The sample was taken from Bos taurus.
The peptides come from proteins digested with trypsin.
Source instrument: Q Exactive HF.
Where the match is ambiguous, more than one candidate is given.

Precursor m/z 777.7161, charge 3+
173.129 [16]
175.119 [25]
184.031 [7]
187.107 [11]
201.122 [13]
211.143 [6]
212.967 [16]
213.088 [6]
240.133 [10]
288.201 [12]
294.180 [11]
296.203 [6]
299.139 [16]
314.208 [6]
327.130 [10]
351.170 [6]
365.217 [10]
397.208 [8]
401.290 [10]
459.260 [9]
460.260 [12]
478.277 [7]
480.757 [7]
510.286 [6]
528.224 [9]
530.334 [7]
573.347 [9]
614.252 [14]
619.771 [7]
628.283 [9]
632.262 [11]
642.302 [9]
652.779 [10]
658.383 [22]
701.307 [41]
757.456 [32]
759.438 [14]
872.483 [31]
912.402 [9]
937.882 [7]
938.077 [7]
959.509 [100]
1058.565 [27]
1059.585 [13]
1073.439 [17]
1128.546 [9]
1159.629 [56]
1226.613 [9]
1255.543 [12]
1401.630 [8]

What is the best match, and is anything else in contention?
AGSQSGGSPEASGVTVSDVQELIR
Probability correct: 0.99

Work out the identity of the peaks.
- 173.129: internal-VT-CO
- 175.119: y(1)
- 187.107: internal-VS
- 201.122: internal-VT
- 288.201: y(2)
- 327.130: b(4)-NH3
- 401.290: y(3)
- 530.334: y(4)
- 614.252: b(8)-H2O
- 632.262: b(8)
- 658.383: y(5)
- 757.456: y(6)
- 872.483: y(7)
- 959.509: y(8)
- 1058.565: y(9)
- 1073.439: b(13)
- 1159.629: y(10)
- 1255.543: b(15)-H2O

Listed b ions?
b8 and b13.

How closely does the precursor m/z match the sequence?
Theory gives m/z 777.7189; the error is then -3.7 ppm.

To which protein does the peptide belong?
26S proteasome non-ATPase regulatory subunit 9 (PSMD9, Q3SZ19), residues 5 to 28.